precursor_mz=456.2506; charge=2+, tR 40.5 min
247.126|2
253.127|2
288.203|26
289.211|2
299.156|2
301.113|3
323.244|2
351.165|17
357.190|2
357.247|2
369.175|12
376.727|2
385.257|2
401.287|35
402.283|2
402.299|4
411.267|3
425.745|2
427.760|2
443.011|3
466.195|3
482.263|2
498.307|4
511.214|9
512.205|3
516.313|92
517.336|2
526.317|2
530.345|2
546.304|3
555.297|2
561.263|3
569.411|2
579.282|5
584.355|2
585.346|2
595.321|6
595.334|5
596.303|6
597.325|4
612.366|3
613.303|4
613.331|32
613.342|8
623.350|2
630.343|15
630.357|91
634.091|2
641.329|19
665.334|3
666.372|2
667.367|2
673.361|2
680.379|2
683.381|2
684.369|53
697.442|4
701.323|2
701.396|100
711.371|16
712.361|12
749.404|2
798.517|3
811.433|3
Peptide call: [-17.0265]-QVANDLLR (0.99)
Monoisotopic mass: 910.4872 Da
Error: -0.6 ppm
Matched intensity: 67%
Bonds covered: 5 of 7
Measured neutral mass: 910.487 Da
Peaks accounted for: y2 +LR 288.203, y3 +L 401.287, y4 +D 516.313, y5 +N 630.357, y6 +A 701.396, b5 511.214, y4-H2O 498.307, y5-NH3 613.331, y6-H2O 683.381, y6-NH3 684.369, internal-AND 301.113

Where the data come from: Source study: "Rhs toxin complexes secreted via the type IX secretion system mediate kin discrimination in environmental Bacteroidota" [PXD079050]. Species of origin: Chryseobacterium nematophagum. Recorded for this sample: material: culture supernatant (secreted proteins); genotype: wild type; time: overnight culture; extract: TCA precipitation. Enzyme: trypsin. Instrument for these spectra: timsTOF HT.